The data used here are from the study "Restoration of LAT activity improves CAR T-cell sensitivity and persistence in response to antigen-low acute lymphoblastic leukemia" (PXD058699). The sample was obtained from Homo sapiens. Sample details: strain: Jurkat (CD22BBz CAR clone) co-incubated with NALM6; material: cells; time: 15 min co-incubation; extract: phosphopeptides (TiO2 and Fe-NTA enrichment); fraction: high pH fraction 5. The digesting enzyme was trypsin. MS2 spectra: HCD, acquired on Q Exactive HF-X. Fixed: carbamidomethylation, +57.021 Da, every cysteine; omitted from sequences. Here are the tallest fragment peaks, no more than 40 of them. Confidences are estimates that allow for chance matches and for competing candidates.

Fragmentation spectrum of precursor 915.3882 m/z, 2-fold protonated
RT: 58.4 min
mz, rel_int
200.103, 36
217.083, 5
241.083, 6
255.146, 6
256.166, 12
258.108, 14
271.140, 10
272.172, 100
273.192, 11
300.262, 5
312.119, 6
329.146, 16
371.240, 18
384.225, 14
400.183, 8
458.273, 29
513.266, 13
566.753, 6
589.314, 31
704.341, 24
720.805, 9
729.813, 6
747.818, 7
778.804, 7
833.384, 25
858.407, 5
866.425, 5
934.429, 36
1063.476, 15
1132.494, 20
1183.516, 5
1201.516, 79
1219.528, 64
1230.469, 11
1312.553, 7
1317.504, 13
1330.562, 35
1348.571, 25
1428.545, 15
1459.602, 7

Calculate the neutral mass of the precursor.
1828.762 Da, the result of (m/z minus 1.00728) times 2.

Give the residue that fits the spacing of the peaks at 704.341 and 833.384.
gap=129.043; residue=glutamate (E); residue mass=129.043

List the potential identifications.
LAAQESS(ph)ETEDMSVPR [0.99]

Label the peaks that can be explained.
internal-AQ 200.103; internal-ES 217.083; y2-NH3 255.146; b3 256.166; internal-QE 258.108; internal-AAQ 271.140; y2 272.172; internal-AQE 329.146; y3 371.240; b4 384.225; internal-AAQE 400.183; y4 458.273; b5 513.266; y10-H3PO4²⁺ 566.753; y5 589.314; y6 704.341; y13-H2O²⁺ 778.804; y7 833.384; y8 934.429; y9 1063.476; y10-H3PO4 1132.494; y11-H3PO4 1219.528; y10 1230.469; y11 1317.504; y12-H3PO4 1348.571; y12-H2O 1428.545